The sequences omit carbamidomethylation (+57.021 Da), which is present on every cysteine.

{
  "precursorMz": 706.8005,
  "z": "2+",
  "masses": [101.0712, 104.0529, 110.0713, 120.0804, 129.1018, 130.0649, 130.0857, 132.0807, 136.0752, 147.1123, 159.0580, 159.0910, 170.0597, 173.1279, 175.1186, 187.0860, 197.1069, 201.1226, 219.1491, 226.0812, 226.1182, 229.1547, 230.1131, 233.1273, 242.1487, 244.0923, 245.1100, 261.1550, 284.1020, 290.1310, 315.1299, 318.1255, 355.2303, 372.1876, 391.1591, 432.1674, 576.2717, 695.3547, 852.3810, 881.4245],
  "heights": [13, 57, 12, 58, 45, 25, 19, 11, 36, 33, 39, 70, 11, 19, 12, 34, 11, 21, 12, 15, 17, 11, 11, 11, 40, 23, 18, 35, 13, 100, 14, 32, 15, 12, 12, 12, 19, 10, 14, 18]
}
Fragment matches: 147.11 (y1 +K); 261.16 (y2 +N); 576.27 (y4 +WE); 852.38 (y6 +FE); 318.13 (b2 +MW); 432.17 (b3 +N); 129.10 (y1-H2O); 130.09 (y1-NH3); 372.19 (y3-H2O); 290.13 (a2); 226.08 (internal-NE-H2O); 244.09 (internal-NE); 391.16 (internal-NEF); 104.05 (imm M); 120.08 (imm F); 159.09 (imm W)
Top hit: MWNEFEWENK - 99%
Elemental formula: C65H85N15O19S; Precursor error: -0.2 ppm; Intensity explained: 56%; Cleavages seen: 6 of 9; From protein: Coatomer subunit beta (DASC09_037740, A0AAV5QPU6); Location: 873-882; Residues whose order the peaks leave open: M1-W2, F5-E6, W7-E8

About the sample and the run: Cleavage enzyme: trypsin. Which instrument? Q Exactive. The peak lists were processed by MaxQuant, which moves fragments of known charge to their 1+ m/z.